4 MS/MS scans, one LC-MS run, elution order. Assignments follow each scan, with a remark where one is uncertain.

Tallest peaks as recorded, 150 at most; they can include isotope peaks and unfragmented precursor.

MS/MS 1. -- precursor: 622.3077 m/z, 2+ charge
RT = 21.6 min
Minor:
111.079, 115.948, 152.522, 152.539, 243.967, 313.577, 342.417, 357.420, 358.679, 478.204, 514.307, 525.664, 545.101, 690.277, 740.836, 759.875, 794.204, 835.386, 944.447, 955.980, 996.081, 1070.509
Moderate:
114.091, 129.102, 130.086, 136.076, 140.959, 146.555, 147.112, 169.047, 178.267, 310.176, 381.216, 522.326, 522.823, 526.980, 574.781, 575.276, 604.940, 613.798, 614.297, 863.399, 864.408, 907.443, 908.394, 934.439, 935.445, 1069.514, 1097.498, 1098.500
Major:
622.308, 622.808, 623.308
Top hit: no reliable match

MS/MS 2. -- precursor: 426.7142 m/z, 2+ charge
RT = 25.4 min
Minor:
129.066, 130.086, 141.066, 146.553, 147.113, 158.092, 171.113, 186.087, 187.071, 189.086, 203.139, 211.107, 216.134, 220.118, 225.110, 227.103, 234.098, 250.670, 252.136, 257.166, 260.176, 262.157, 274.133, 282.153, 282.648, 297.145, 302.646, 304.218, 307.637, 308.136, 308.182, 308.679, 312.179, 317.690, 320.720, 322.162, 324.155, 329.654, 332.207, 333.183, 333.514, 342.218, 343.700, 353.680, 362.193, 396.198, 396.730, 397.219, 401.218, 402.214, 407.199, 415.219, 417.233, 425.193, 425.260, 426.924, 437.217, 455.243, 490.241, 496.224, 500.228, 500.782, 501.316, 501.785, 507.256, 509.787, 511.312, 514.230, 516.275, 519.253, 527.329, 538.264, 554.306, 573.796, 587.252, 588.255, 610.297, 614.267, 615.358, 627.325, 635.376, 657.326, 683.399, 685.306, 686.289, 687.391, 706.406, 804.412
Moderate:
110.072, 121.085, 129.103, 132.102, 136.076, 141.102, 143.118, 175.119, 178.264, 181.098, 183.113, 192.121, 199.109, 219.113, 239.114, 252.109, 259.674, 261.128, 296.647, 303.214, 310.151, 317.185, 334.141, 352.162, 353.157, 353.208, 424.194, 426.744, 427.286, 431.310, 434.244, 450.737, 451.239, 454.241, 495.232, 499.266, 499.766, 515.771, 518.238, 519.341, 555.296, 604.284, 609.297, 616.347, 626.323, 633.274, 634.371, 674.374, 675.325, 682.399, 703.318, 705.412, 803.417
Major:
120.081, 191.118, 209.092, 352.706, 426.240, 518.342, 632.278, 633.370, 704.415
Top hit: EPATHNAL
Estimated probability: 99%
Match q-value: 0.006
Identified fragments: {"632.278": "b6-H2O+", "209.092": "b2-H2O+", "703.318": "b7-H2O+", "132.102": "y1+", "424.194": "ATHN internal", "219.113": "y4-NH3++", "317.185": "y3+", "110.072": "immonium H", "626.323": "y6+", "518.238": "b5-H2O+", "454.241": "y4+", "199.109": "a2+", "609.297": "y6-NH3+", "310.151": "ATH internal", "353.157": "THN internal", "352.162": "b7-H2O++", "437.217": "y4-NH3+", "362.193": "y7++", "353.680": "y7-NH3++", "203.139": "y2+", "538.264": "y5-NH3+", "610.297": "y6-NH3+ 13C", "227.103": "b2+", "455.243": "y4+ 13C", "425.193": "ATHN internal 13C", "627.325": "y6+ 13C"}

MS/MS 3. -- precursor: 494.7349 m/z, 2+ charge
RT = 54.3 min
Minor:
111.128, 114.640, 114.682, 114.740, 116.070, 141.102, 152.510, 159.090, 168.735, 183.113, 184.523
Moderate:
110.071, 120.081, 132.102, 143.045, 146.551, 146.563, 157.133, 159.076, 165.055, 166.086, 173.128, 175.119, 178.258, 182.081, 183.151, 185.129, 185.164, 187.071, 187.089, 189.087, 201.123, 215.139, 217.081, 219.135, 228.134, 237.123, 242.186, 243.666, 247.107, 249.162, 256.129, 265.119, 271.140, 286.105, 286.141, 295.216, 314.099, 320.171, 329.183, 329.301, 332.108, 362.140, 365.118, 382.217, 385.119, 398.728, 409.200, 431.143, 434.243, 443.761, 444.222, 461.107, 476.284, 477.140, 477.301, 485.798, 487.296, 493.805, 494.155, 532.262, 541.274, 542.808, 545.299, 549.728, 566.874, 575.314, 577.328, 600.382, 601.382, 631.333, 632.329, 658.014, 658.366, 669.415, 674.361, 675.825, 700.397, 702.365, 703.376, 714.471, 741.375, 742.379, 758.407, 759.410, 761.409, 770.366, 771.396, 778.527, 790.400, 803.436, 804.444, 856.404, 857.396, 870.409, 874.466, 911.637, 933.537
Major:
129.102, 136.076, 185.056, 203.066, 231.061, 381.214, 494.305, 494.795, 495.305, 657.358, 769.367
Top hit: DDTYIKAY
Estimated probability: 35%
Identified fragments: {"381.214": "y3+", "136.076": "immonium Y", "231.061": "b2+", "203.066": "a2+", "657.358": "y5+", "182.081": "y1+", "476.284": "y4-H2O+", "741.375": "y6-NH3+", "332.108": "b3+", "314.099": "b3-H2O+", "758.407": "y6+", "742.379": "y6-NH3+ 13C", "382.217": "y3+ 13C", "856.404": "y7-NH3+", "658.366": "y5+ 13C", "759.410": "y6+ 13C", "329.183": "y5++"}

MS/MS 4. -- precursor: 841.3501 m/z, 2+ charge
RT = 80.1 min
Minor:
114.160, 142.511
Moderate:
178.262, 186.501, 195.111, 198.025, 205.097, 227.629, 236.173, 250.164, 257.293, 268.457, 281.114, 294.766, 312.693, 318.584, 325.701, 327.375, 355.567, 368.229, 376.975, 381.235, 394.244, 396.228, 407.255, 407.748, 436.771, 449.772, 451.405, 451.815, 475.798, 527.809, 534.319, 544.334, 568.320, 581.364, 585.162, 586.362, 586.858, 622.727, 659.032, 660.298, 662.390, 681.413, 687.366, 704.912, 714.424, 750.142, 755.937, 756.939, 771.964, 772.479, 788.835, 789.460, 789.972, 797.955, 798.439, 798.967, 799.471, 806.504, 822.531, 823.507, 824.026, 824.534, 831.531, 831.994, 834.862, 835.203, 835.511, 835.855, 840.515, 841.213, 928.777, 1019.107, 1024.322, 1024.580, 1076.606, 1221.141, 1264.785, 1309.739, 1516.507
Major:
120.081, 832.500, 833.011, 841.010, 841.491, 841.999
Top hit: no reliable match

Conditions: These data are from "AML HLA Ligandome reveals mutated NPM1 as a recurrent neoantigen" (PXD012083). The sample was taken from Homo sapiens. Cell lysis, HLA class I capture with W6/32 or HLA-DR capture with L243 on Protein A Sepharose, acetic acid elution, MWCO filtration, C18 StageTip desalting; nanoLC-MS/MS on in-house C18 columns, Orbitrap Elite (patients) or Fusion Lumos (cell lines). Experimental condition: clinical group: acute myeloid leukemia; extract: HLA-bound peptides (immunoprecipitation). Digestion: none; peptides measured without protease treatment. Precursor fragmentation: HCD.